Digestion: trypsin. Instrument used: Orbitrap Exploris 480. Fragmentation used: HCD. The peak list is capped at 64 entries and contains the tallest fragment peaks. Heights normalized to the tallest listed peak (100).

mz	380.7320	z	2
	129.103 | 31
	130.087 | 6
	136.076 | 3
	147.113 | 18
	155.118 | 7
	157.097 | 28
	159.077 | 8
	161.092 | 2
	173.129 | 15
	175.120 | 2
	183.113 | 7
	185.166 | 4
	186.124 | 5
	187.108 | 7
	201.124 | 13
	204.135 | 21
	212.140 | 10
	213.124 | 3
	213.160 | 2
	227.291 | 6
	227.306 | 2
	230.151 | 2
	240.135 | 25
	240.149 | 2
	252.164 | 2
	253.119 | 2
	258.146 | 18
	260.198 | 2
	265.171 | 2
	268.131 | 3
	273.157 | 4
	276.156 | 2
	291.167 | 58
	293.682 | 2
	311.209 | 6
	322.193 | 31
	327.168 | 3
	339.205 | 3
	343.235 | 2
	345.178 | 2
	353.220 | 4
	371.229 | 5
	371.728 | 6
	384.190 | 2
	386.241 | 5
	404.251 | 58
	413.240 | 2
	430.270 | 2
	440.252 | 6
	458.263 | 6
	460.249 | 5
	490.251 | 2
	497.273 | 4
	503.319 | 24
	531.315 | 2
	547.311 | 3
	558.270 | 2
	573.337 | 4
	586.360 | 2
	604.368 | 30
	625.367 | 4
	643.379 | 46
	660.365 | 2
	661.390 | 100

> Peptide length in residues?
8 residues long.

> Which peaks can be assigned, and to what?
147.11 -> y1 +K, 204.14 -> y2 +G, 291.17 -> y3 +S, 404.25 -> y4 +L, 503.32 -> y5 +V, 252.16 -> y5²⁺, 604.37 -> y6 +T, 661.39 -> y7 +G, 157.10 -> b2 +VG, 258.15 -> b3 +T, 130.09 -> y1-NH3, 186.12 -> y2-H2O, 187.11 -> y2-NH3, 273.16 -> y3-H2O, 386.24 -> y4-H2O, 586.36 -> y6-H2O, 293.68 -> y6-H2O²⁺, 643.38 -> y7-H2O, 322.19 -> y7-H2O²⁺, 240.14 -> b3-H2O, 339.21 -> b4-H2O, 129.10 -> a2, 230.15 -> a3, 371.73 -> precursor-H2O²⁺, 159.08 -> internal GT, 173.13 -> internal TV-CO, 183.11 -> internal TV-H2O, 185.17 -> internal VL-CO, 201.12 -> internal TV, 213.16 -> internal VL, 371.23 -> internal GTVL

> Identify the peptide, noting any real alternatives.
VGTVLSGK
Match confidence: 99%

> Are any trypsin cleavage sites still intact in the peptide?
It has none.

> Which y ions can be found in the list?
y1, y2, y3, y4, y5, y6 and y7.

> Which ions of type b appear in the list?
b2 and b3.

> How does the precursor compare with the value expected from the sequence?
Compared with the calculated m/z (380.7318), the error amounts to +0.5 ppm.